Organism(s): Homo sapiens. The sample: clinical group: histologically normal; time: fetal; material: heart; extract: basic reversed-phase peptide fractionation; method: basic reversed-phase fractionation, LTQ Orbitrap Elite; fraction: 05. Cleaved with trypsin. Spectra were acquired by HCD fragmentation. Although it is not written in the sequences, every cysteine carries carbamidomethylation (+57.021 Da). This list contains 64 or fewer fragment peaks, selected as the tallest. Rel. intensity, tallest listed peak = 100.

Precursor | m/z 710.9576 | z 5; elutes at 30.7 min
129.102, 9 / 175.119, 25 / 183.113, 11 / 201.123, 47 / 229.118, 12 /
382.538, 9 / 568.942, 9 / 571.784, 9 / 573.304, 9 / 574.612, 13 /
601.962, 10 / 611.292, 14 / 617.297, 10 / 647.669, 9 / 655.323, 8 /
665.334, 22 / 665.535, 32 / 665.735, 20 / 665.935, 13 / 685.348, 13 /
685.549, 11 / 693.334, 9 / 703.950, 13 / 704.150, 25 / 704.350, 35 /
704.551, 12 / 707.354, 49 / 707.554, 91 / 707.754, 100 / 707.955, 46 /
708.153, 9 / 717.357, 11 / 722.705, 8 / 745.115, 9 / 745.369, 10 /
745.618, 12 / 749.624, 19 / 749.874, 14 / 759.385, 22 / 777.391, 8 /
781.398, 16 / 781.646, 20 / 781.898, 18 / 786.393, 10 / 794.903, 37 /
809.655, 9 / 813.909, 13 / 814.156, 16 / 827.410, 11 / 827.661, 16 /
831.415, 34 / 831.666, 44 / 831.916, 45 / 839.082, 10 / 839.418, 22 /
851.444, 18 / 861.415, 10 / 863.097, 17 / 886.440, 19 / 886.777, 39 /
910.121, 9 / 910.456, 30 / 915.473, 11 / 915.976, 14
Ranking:
1) EVAEKQEATRQDHAQQLATAAEEREASLRER (0.90)
Calculated monoisotopic mass: 3549.7520 Da | Error: -0.1 ppm | Protein match: Nuclear mitotic apparatus protein 1 (NUMA1, Q14980) | Organism: Homo sapiens | Neutral mass: 3549.752 Da | Order not fixed by the main ion series: E1-V2, A3-Q6, E7-D12, H13-Q15, T19-E22, E23-E30
Fragment matches:
175.119 → y1
201.123 → a2
229.118 → b2
382.538 → y9+++
573.304 → y9++
574.612 → b15+++
617.297 → b16+++
665.334 → y29^5
665.535 → y29^5 isotope
665.735 → y29^5 2nd isotope
665.935 → y29^5 3rd isotope
685.348 → b6
693.334 → b12++
707.354 → precursor-H2O^5
707.554 → precursor-NH3^5
707.754 → precursor-NH3^5 isotope
707.955 → precursor-NH3^5 2nd isotope
708.153 → precursor-NH3^5 3rd isotope
722.705 → y19+++
759.385 → y13++
786.393 → y14-NH3++
794.903 → y14++
851.444 → y15++
861.415 → b15++
915.473 → y16++
915.976 → y16++ isotope